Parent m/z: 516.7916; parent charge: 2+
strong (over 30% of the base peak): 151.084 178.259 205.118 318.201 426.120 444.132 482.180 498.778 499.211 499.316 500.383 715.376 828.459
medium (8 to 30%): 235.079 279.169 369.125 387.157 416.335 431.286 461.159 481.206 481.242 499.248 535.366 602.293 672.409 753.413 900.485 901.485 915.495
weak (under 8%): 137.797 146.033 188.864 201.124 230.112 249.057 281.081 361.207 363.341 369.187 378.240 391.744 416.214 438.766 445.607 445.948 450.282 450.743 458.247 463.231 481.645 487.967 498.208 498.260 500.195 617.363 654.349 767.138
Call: ALGSSWIISV
Estimated confidence: 98%
Elemental formula: C48H77N11O14; Monoisotopic mass: 1031.5651 Da; Explained intensity: 30%; Bond coverage: 5 of 9; Taxon: Homo sapiens; Order not fixed by the main ion series: A1-S5
Fragment ions: {"205.118": "y2", "318.201": "y3", "431.286": "y4", "617.363": "y5", "416.214": "b5", "602.293": "b6", "715.376": "b7", "828.459": "b8", "915.495": "b9"}

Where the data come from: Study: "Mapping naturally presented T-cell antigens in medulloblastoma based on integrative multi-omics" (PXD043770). In terms of species, the sample is from Homo sapiens. The sample: material: brain tumor tissue; clinical group: medulloblastoma; extract: HLA class I immunoprecipitation (W6/32). No enzymatic digestion preceded the measurement of these peptides. The fragmentation method was CID, and the measurements were made on Orbitrap Fusion Lumos.